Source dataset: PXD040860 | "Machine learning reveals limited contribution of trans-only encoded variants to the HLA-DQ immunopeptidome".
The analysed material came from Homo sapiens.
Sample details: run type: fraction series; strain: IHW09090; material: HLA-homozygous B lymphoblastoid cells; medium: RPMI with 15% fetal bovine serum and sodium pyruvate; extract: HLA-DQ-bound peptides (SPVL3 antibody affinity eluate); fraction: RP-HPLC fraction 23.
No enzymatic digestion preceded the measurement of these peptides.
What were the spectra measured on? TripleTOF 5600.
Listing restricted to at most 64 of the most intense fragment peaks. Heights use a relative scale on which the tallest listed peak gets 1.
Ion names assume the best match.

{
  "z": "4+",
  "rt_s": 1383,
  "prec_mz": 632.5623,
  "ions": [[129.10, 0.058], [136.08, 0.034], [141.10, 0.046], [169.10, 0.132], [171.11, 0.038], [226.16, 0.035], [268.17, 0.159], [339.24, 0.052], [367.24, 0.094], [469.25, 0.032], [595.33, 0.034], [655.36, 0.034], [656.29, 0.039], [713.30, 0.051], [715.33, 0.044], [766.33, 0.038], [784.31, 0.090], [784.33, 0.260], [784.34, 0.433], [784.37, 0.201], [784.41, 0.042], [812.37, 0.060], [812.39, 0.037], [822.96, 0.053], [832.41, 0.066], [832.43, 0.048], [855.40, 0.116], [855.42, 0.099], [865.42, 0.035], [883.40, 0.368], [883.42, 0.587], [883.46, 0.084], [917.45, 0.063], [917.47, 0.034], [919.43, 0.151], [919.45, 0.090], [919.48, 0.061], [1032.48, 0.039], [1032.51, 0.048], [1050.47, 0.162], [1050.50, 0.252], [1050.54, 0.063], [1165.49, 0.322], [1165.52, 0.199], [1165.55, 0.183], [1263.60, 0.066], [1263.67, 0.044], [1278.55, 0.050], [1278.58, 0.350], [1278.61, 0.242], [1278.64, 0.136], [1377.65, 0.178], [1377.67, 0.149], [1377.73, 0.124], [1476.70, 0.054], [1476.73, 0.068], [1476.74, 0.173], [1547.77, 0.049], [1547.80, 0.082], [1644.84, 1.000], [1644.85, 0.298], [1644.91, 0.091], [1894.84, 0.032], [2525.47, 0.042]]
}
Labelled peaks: 141.10: a2; 169.10: b2; 171.11: int AV; 268.17: int VPA; 367.24: int VPAV; 656.29: int PKGDEE; 766.33: b8-H2O; 784.34: b8; 832.43: y7; 855.42: a9; 865.42: b9-H2O; 883.42: b9; 919.45: y8; 1032.48: y9-H2O; 1050.50: y9; 1165.52: y10; 1278.61: y11; 1377.67: y12; 1476.74: y13; 1547.77: y14; 1644.84: y15
Leading candidate: APKGDEEGVPAVVIDMSGLREKDD
Conf.: high, 90%
Modifications: none | Formula: C106H175N29O40S | Matched intensity: 47% | Bond coverage: 11 of 23 | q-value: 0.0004 | Protein match: Plastin-2 (LCP1, P13796) | Position in protein: 307-330 | Species: Homo sapiens | Measured neutral mass: 2526.220 Da